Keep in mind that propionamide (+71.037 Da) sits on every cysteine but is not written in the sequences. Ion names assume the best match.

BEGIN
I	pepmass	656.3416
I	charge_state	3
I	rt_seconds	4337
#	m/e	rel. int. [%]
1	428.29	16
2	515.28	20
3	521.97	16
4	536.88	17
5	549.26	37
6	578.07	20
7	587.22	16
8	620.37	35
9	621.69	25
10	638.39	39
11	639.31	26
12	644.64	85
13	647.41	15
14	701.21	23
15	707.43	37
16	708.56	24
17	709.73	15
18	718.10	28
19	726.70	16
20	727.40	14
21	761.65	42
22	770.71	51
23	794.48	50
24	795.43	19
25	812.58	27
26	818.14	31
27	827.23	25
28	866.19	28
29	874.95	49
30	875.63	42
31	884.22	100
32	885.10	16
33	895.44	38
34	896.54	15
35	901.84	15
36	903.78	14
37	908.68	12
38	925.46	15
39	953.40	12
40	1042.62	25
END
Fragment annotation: 549.26 y4; 620.37 y5; 707.43 y6; 794.48 y7; 895.44 y8; 1042.62 y9; 521.97 y9(2+); 770.71 y14(2+); 827.23 y15(2+); 884.22 y16(2+); 428.29 b4; 515.28 b5; 812.58 b8; 925.46 b9; 536.88 b10(2+); 818.14 b16(2+); 718.10 y13-H2O(2+); 701.21 b14-H2O(2+); 795.43 y7+i; 896.54 y8+i
Rank 1: SLNLSPTVLFTSSAESWK
Confidence: 99%
Not ruled out: none close
Mods: none
Molecular formula: C89H139N21O29
Monoisotopic mass: 1966.0048 Da
Precursor mass error: -0.9 ppm
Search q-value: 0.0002
Neutral mass: 1966.003 Da
Residues whose order the peaks leave open: S1-L2, P6-V8, E15-S16, W17-K18

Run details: Sample details: run type: fraction series; organism: Methanosaeta and Candidatus Velamenicoccus archaeovorus (enrichment culture); material: cells; medium: methanogenic medium with limonene as carbon source; extract: 10 000 S pellet (10kS cells); fraction: gel slice 02. The protease used was trypsin. Instrument: LTQ Orbitrap Velos; fragmentation: CID. The fragment scans are low resolution (about ±0.5 m/z).